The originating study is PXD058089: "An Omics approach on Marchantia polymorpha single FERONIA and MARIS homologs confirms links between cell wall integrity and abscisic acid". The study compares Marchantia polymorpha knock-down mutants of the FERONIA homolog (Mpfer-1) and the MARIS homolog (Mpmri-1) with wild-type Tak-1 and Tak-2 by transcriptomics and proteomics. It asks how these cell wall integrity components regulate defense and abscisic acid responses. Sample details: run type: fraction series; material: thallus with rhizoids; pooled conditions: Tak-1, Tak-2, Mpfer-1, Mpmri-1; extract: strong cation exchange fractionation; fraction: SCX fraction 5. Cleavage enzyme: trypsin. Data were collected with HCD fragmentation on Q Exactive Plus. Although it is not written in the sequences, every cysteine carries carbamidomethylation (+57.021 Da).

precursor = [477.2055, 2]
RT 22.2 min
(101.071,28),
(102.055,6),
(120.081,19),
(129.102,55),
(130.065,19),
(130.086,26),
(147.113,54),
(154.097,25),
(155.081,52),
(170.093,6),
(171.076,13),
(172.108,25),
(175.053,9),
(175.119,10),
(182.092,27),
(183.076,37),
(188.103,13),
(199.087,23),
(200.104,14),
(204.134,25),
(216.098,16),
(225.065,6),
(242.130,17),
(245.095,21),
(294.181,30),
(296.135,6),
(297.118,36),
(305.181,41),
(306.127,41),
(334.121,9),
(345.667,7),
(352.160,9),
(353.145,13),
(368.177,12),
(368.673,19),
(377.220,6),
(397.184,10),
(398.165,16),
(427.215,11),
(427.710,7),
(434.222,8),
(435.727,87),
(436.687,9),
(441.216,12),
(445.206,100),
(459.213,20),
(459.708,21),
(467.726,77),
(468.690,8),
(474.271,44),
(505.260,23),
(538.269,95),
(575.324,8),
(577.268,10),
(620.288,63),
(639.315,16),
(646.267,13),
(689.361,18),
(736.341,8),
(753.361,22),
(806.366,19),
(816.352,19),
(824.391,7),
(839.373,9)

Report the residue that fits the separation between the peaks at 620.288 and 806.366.
Observed difference: 186.078. Matching residue: tryptophan (W). Residue mass: 186.079.

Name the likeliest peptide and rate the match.
M[Oxidation]WDAETGK 0.99

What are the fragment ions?
102.055: immonium E
129.102: y(1)-H2O+
130.086: y(1)-NH3+
147.113: y(1)+
204.134: y(2)+
305.181: y(3)+
306.127: a(2)+
334.121: b(2)+
434.222: y(4)+
445.206: parent-CH4SO++
468.690: parent-NH3++
505.260: y(5)+
620.288: y(6)+
806.366: y(7)+
Probably mixed in: QANTPM[Oxidation]FK (2+, m/z 476.73): b(2)+ 200.104, y(2)+ 294.181, y(3)+ 441.216, y(4)+ 538.269, y(5)+ 639.315, y(6)+ 753.361, y(7)+ 824.391